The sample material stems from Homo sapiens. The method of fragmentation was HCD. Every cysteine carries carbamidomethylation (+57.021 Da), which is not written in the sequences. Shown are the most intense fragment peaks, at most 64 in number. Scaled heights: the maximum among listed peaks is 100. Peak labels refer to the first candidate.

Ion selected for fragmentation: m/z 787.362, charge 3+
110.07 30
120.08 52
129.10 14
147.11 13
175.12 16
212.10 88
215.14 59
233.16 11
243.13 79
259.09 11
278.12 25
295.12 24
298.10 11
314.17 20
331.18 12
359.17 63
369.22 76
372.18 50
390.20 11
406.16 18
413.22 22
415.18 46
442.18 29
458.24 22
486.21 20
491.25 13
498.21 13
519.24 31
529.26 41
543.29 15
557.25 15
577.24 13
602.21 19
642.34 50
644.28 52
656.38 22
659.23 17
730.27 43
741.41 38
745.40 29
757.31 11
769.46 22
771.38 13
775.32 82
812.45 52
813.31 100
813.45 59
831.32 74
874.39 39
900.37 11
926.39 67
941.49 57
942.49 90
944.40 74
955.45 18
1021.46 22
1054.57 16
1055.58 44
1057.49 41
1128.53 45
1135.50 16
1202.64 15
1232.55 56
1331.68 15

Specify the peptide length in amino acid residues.
22 residues long.

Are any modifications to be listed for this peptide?
Yes, carbamylation on the N-terminus.

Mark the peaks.
813.31 is b8-18; 212.10 is int PN; 775.32 is y7; 831.32 is b8; 944.40 is b9; 926.39 is b9-18; 359.17 is int PNF; 215.14 is int TL; 1232.55 is y11; 644.28 is y6; 120.08 is immonium F; 415.18 is y3; 1128.53 is b11; 730.27 is b7; 1057.49 is b10; 874.39 is y8; 110.07 is immonium H; 442.18 is b4; 278.12 is y2; 295.12 is b3; 1021.46 is y9; 458.24 is int PNFV; 486.21 is y4; 602.21 is b5; 659.23 is b6; 1135.50 is y10; 557.25 is y5; 298.10 is int HC; 757.31 is y7-18

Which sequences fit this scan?
(+43.01)-GGHFCGATLIAPNFVMSAAHCV
Estimated probability: 99%

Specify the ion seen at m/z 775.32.
The ion y7 accounts for m/z 775.32: the last 7 residues (MSAAHCV), charge 1+.

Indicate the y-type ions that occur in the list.
y2, y3, y4, y5, y6, y7, y8, y9, y10 and y11.

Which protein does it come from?
Neutrophil elastase (ELANE, P08246), residues 51 to 72.